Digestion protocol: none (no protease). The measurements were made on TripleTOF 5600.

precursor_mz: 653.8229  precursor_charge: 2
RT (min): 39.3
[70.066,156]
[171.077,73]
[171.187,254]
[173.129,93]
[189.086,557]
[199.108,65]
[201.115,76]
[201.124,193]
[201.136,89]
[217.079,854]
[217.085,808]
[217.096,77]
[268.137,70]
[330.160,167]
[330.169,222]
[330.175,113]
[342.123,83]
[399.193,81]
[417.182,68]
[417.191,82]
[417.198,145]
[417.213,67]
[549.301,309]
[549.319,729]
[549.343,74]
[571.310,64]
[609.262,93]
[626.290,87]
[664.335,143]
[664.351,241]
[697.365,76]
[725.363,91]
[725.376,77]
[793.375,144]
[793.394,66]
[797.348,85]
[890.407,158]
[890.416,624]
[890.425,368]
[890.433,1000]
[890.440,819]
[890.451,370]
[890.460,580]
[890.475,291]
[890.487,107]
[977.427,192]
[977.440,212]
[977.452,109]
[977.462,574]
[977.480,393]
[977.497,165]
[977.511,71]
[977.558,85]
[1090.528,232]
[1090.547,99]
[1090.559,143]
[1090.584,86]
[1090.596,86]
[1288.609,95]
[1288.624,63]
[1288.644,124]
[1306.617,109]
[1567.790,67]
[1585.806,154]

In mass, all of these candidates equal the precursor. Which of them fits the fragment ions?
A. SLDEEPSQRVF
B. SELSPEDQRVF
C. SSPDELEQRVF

B fits best. Matched b and y ions: 2 for A, 9 for B and 1 for C.

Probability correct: 99%
Peak identities:
* 70.066 = imm P
* 189.086 = a2
* 217.079 = b2
* 330.169 = b3
* 399.193 = b4-H2O
* 417.198 = b4
* 549.319 = y4
* 626.290 = internal PEDQR
* 664.335 = y5
* 793.375 = y6
* 890.440 = y7
* 977.462 = y8
* 1090.547 = y9
* 1306.617 = precursor